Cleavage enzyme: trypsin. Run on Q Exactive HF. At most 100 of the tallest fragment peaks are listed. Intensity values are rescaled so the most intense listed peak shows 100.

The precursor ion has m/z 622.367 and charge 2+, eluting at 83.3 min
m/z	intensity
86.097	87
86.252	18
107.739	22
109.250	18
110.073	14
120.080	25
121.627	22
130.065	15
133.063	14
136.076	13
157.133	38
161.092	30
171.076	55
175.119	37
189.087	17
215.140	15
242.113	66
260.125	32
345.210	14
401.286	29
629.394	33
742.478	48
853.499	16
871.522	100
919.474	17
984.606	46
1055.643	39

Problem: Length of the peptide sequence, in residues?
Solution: Residue count: 11.

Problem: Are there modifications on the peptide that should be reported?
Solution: No, none.

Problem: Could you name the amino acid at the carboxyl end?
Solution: R (arginine).

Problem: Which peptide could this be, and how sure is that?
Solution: TSAIELLDLIR (almost certain, 99%)

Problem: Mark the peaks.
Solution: 86.097 -> Imm-L/I, 161.092 -> a2, 171.076 -> b2-H2O, 175.119 -> y1, 189.087 -> b2, 242.113 -> b3-H2O, 260.125 -> b3, 401.286 -> y3, 629.394 -> y5, 742.478 -> y6, 871.522 -> y7, 984.606 -> y8, 1055.643 -> y9

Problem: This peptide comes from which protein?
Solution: SCD domain-containing protein (ASPBRDRAFT_137034, A0A1L9U5D4), residues 473 to 483.